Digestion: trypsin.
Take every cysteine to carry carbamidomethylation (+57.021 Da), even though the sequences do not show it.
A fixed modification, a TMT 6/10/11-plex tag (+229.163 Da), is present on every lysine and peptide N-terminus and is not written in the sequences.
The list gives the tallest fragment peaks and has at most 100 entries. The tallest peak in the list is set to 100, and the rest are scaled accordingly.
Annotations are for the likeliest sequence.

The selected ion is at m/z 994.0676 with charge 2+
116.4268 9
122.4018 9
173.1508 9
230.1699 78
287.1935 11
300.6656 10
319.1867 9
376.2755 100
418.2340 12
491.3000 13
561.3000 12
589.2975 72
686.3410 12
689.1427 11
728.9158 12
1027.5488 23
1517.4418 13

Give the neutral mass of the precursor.
1986.121 Da, found by subtracting 1.00728 from the m/z and multiplying the difference by 2.

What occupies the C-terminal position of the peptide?
Residue: lysine (K).

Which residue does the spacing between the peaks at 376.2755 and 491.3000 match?
gap=115.0245; residue=aspartate (D); residue mass=115.0269

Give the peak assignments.
y1 376.2755 | y2 491.3000 | b1 287.1935 | b2 418.2340 | b4 589.2975 | b5 686.3410 | b8 1027.5488 | a4 561.3000 | intact tag 230.1699

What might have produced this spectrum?
GMGNPLLDISAVVDK
Estimated confidence: almost certain
Alternatives: -

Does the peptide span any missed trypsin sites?
None.

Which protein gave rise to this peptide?
Adenosine kinase (ADK, P55263), residues 28 to 42.

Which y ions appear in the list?
y1 and y2.